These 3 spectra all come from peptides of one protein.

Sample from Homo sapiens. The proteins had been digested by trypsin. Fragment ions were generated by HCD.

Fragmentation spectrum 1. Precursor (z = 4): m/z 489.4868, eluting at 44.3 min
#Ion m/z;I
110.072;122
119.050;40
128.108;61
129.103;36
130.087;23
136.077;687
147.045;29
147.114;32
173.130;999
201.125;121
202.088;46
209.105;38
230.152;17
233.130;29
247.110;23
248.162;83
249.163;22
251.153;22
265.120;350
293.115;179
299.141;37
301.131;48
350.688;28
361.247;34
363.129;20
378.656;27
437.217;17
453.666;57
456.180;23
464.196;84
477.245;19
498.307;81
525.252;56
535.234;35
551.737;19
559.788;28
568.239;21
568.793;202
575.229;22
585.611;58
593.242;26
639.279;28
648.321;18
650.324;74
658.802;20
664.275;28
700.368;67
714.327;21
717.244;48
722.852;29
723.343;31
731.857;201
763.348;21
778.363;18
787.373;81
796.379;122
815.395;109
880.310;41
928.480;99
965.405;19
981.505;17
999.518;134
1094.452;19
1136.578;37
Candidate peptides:
* SIYEYYHALDSDHLTK (near certain)
Peak identities: 147.114 y(1), 248.162 y(2), 361.247 y(3), 498.307 y(4), 700.368 y(6), 350.688 y(6)++, 815.395 y(7), 928.480 y(8), 999.518 y(9), 1136.578 y(10), 568.793 y(10)++, 650.324 y(11)++, 731.857 y(12)++, 796.379 y(13)++, 585.611 y(14)+++, 201.125 b(2), 129.103 y(1)-H2O, 130.087 y(1)-NH3, 230.152 y(2)-H2O, 981.505 y(9)-H2O, 559.788 y(10)-H2O++, 722.852 y(12)-H2O++, 723.343 y(12)-NH3++, 787.373 y(13)-H2O++, 173.130 a(2), 209.105 HA internal, 251.153 HL internal, 265.120 YE-CO internal, 293.115 YE internal, 301.131 YH internal, 437.217 HALD internal, 456.180 YEY internal, 464.196 YYH internal, 535.234 YYHA internal, 593.242 EYYH internal, 110.072 immonium H, 136.077 immonium Y

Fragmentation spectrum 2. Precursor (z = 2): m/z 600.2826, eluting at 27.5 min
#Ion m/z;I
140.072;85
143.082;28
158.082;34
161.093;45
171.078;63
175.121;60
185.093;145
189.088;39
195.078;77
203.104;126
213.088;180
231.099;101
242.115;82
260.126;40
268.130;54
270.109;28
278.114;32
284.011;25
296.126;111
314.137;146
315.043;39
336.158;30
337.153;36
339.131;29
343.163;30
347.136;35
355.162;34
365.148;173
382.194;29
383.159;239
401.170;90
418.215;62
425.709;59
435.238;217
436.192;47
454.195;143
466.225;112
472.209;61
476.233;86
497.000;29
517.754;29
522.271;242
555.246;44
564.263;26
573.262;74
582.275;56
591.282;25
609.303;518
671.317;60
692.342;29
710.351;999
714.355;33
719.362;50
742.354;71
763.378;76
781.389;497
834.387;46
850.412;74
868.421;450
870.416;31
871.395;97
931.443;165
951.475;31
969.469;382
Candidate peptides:
* ETTSATSSPYR (near certain)
Peak identities: 175.121 y(1), 435.238 y(3), 522.271 y(4), 609.303 y(5), 710.351 y(6), 781.389 y(7), 868.421 y(8), 969.469 y(9), 231.099 b(2), 418.215 y(3)-NH3, 692.342 y(6)-H2O, 763.378 y(7)-H2O, 382.194 y(7)-H2O++, 850.412 y(8)-H2O, 425.709 y(8)-H2O++, 476.233 y(9)-H2O++, 213.088 b(2)-H2O, 314.137 b(3)-H2O, 401.170 b(4)-H2O, 472.209 b(5)-H2O, 573.262 b(6)-H2O, 203.104 a(2), 591.282 precursor-H2O++, 161.093 TS-CO internal, 171.078 TS-H2O internal, 185.093 SP internal, 189.088 TS internal, 242.115 TSA-H2O internal, 260.126 TSA internal
Likely interfering peptide: QREEQAEPDGTEVADK, charge 3, m/z 601.28; its peaks: 671.317 b(5), 719.362 y(7), 742.354 b(6), 834.387 y(8), 871.395 b(7), 931.443 y(9)

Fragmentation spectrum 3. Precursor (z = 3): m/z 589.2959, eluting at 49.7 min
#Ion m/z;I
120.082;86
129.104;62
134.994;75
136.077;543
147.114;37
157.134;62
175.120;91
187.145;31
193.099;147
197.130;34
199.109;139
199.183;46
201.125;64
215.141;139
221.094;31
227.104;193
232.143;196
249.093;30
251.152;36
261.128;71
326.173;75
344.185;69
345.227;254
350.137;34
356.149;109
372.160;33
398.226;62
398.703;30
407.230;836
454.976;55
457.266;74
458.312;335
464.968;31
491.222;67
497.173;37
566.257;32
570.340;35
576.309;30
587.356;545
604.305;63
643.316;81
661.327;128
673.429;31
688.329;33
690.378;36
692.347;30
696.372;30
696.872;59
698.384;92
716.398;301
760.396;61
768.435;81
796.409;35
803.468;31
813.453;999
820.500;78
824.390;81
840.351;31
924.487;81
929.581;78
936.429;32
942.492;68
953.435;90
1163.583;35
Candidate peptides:
* ITELM[Oxidation]GYEPEELLGR (near certain)
Peak identities: 175.120 y(1), 232.143 y(2), 345.227 y(3), 458.312 y(4), 587.356 y(5), 716.398 y(6), 813.453 y(7), 407.230 y(7)++, 942.492 y(8), 215.141 b(2), 344.185 b(3), 457.266 b(4), 604.305 b(5), 661.327 b(6), 824.390 b(7), 953.435 b(8), 698.384 y(6)-H2O, 398.226 y(7)-H2O++, 924.487 y(8)-H2O, 197.130 b(2)-H2O, 326.173 b(3)-H2O, 643.316 b(6)-H2O, 760.396 b(7)-CH4SO, 187.145 a(2), 576.309 a(5), 193.099 GY-CO internal, 199.109 EP-CO internal, 221.094 GY internal, 227.104 EP internal, 261.128 LM[Oxidation] internal, 350.137 GYE internal, 356.149 EPE internal, 491.222 TELM[Oxidation] internal, 497.173 M[Oxidation]GYE internal, 136.077 immonium Y

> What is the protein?
Hypoxia-inducible factor 1-alpha (HIF1A, Q16665).

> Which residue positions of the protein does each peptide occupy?
ITELMGYEPEELLGR (259-273), SIYEYYHALDSDHLTK (274-289), ETTSATSSPYR (650-660).

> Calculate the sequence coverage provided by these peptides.
5% of the sequence (42 out of 826 residues).